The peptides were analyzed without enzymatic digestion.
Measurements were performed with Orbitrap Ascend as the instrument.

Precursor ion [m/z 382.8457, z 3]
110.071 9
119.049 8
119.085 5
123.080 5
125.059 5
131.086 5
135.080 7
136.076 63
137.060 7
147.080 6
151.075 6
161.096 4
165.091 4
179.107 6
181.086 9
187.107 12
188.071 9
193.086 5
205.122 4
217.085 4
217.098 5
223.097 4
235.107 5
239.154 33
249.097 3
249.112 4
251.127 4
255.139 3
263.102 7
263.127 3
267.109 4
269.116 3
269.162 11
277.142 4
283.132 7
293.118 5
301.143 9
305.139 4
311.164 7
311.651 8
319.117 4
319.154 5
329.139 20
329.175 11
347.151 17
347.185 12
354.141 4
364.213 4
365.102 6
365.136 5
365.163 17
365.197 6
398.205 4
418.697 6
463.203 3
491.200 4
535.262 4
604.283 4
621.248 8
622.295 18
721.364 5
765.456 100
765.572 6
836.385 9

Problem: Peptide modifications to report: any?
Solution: None to report.

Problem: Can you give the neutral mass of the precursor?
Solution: The calculation (m/z − 1.00728) × 3 returns 1145.515 Da.

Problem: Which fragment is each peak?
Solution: immonium H (110.071), immonium Y (136.076), y2 (269.162), y5++ (311.651), int. SHE (354.141), y3 (398.205), y7++ (418.697), int. SHEH (491.200), y4 (535.262), y5-H2O (604.283), y5 (622.295), y6 (721.364), y7 (836.385)

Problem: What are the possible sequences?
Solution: YFDVSHEHL (99%)

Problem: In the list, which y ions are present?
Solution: y2, y3, y4, y5, y6 and y7.

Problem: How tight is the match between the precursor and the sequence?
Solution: Expected m/z 382.8453; deviation +1.0 ppm.

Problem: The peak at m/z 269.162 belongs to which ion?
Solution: m/z 269.162 is due to y2, that is, the last 2 residues (HL), charge 1+.

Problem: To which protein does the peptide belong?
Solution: Insulin-degrading enzyme (IDE, P14735), residues 150 to 158.